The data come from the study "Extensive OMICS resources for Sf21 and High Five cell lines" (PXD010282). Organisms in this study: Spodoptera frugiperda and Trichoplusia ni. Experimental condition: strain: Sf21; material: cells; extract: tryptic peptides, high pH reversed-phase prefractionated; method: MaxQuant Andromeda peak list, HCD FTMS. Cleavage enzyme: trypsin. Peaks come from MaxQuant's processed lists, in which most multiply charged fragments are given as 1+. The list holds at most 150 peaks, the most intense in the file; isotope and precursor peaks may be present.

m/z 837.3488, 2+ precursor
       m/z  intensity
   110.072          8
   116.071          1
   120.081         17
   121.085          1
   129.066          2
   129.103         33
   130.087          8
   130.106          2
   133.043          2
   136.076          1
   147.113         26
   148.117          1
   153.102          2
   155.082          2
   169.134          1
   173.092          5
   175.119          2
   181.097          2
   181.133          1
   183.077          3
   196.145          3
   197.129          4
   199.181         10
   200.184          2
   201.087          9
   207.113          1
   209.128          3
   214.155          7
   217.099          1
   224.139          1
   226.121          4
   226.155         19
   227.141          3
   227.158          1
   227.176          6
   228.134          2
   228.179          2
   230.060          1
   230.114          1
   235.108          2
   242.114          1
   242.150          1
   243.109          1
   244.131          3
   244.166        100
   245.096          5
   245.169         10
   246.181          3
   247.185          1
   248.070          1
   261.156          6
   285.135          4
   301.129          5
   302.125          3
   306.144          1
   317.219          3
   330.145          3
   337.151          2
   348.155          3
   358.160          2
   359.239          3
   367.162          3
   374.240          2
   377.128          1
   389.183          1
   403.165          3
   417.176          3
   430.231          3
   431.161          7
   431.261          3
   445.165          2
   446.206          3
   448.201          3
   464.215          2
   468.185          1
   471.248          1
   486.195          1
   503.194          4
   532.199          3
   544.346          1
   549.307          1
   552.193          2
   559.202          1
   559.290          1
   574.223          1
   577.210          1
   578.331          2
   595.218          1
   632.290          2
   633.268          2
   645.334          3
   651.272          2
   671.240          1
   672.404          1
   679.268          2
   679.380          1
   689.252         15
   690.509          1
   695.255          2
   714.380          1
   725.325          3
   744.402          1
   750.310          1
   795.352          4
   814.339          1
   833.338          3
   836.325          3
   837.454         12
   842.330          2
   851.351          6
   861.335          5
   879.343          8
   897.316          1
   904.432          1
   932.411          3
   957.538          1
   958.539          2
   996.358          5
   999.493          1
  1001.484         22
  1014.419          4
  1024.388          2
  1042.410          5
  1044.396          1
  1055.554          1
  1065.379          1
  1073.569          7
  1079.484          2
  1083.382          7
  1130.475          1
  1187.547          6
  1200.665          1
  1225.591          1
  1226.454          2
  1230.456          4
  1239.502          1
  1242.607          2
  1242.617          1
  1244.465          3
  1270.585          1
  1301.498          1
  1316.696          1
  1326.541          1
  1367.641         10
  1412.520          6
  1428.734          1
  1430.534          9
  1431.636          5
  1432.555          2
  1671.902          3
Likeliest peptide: EAFSC(cam)FHYSDADPK [near certain]
Calculated monoisotopic mass: 1672.6828 Da; Precursor error: +0.2 ppm; Matched intensity: 55%; Bond coverage: 10 of 13; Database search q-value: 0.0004; Precursor neutral mass: 1672.683 Da; Order taken from the database: E1-A2, S9-D10, A11-D12
Ions assigned: y1 at 147.113, y2 at 244.166, y4 at 430.231, y6 at 632.290, y7 at 795.352, y8 at 932.411, y9 at 1079.484, y10 at 1239.502, y11 at 1326.541, b2 at 201.087, b3 at 348.155, b5 at 595.218, b7 at 879.343, b8 at 1042.410, b10 at 1244.465, b12 at 1430.534, y1-H2O at 129.103, y1-NH3 at 130.087, y2-H2O at 226.155, y2-NH3 at 227.141, b2-H2O at 183.077, b3-H2O at 330.145, b4-H2O at 417.176, b5-H2O at 577.210, b7-H2O at 861.335, b10-H2O at 1226.454, b12-H2O at 1412.520, a2 at 173.092, a7 at 851.351, a8 at 1014.419, int FS-CO at 207.113, int FS-H2O at 217.099, int SC(cam)-H2O at 230.060, int FS at 235.108, int SC(cam) at 248.070, int FH at 285.135, int HY at 301.129, int AFS at 306.144, int C(cam)FH at 445.165, int FHY at 448.201, int SC(cam)FH at 532.199, imm(H) at 110.072, imm(F) at 120.081, imm(C(cam)) at 133.043, imm(Y) at 136.076, imm(F) 13C at 121.085, y1-H2O 13C at 130.106, y1 13C at 148.117, y2-H2O 13C at 227.158, y2 13C at 245.169